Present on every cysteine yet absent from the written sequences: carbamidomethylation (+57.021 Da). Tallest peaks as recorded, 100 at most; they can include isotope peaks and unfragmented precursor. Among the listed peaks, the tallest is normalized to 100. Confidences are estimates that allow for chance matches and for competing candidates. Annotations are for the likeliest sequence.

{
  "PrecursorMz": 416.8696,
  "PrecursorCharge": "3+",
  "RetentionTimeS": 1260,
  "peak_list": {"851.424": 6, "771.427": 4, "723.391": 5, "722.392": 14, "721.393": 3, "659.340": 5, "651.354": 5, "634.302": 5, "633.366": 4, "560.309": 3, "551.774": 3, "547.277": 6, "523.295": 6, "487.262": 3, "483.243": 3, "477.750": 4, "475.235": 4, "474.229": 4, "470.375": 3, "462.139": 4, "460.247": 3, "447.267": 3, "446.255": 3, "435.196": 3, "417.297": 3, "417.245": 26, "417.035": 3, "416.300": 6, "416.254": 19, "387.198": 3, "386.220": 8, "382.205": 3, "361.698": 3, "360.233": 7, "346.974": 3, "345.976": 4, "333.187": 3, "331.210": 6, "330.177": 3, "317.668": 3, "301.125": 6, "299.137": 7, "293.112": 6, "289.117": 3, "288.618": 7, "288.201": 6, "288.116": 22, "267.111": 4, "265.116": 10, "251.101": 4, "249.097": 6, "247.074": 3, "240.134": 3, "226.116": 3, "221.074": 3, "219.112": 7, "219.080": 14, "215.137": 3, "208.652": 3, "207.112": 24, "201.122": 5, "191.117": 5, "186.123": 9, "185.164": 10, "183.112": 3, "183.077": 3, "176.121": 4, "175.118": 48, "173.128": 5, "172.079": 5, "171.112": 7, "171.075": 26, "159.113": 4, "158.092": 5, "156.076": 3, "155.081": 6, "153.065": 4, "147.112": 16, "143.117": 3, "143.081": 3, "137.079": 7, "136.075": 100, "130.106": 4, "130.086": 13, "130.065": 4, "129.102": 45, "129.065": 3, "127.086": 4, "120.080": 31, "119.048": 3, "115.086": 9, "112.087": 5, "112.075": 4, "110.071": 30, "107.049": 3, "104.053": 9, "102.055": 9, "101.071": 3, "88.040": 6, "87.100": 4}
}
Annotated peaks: 175.118 (y1 +R), 360.233 (y3 +GK), 523.295 (y4 +Y), 651.354 (y5 +Q), 722.392 (y6 +A), 361.698 (y6^2+), 851.424 (y7 +E), 158.092 (y1-NH3), 317.668 (y5-NH3^2+), 207.112 (a2), 101.071 (imm. Q), 102.055 (imm. E), 112.087 (imm. R-NH3), 136.075 (imm. Y), 137.079 (imm. Y M+1), 176.121 (y1 M+1), 723.391 (y6 M+1)
Ranked matches: {"AYYEAQYGKR": "near certain, 99%"}
Modifications: none | Chemical formula: C57H81N15O17 | Theoretical neutral mass: 1247.5935 Da | Mass error: -5.2 ppm | Matched intensity: 31% | Protein's organism: Nitrospira moscoviensis | Precursor neutral mass: 1247.587 Da

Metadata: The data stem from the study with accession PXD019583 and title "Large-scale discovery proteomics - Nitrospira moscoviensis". The sample material stems from Nitrospira moscoviensis. Recorded for this sample: run type: fraction series; strain: M-1; genome: NZ_CP011801.1; material: cells; medium: NOB mineral salts medium with nitrite; setting: membrane bioreactor, steady state; extract: soluble protein fraction, high pH reversed-phase fractionated; fraction: high pH fraction 3. Proteins were subjected to digestion with trypsin. The instrument was Q Exactive.